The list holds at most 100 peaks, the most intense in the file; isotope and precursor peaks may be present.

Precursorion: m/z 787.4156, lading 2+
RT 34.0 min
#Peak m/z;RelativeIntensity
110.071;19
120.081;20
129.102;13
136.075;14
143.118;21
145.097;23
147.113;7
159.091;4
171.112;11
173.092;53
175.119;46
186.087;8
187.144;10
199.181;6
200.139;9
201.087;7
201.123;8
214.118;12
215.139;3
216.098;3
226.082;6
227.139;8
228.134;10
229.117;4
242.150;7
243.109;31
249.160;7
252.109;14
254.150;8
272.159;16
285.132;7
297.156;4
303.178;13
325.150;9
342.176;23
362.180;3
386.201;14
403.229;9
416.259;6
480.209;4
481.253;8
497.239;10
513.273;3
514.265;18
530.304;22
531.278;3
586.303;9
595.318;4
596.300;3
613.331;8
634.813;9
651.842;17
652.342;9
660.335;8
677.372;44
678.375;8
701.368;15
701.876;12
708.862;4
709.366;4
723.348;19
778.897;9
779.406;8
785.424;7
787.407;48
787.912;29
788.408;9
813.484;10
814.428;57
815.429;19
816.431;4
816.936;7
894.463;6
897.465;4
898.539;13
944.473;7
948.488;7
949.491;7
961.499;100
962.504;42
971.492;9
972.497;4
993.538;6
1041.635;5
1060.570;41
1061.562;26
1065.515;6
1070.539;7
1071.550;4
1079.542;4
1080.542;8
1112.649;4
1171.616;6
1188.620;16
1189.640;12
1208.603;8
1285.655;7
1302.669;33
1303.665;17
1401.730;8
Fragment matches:
175.12  y1
303.18  y2
416.26  y3
530.30  y4
677.37  y5
814.43  y6
961.50  y7
481.25  y7++
1060.57  y8
1188.62  y9
1302.67  y10
651.84  y10++
1401.73  y11
701.37  y11++
173.09  b2
272.16  b3
386.20  b4
514.27  b5
613.33  b6
897.47  b8
513.27  y4-NH3
660.34  y5-NH3
944.47  y7-NH3
1171.62  y9-NH3
586.30  y9-NH3++
1285.66  y10-NH3
254.15  b3-H2O
497.24  b5-NH3
595.32  b6-H2O
596.30  b6-NH3
145.10  a2
778.90  p-NH3++
143.12  int. AV-CO
171.11  int. AV
200.14  int. QV-CO
214.12  int. VN
228.13  int. QV
242.15  int. IQ
243.11  int. NQ
285.13  int. FH
342.18  int. VNQ
110.07  Imm-H
120.08  Imm-F
652.34  y10++ isotope
678.38  y5 isotope
701.88  y11++ isotope
779.41  p-NH3++ isotope
815.43  y6 isotope
816.43  y6 2nd isotope
962.50  y7 isotope
1303.67  y10 isotope
Peptide: TAVNQVFHFNIQR
How sure: 99%
Other candidates: none
Formula: C71H108N22O19 | Explained intensity: 68% | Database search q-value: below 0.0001 | Precursor neutral mass: 1572.817 Da

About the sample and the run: Cleavage enzyme: trypsin. The spectra were recorded on Q Exactive.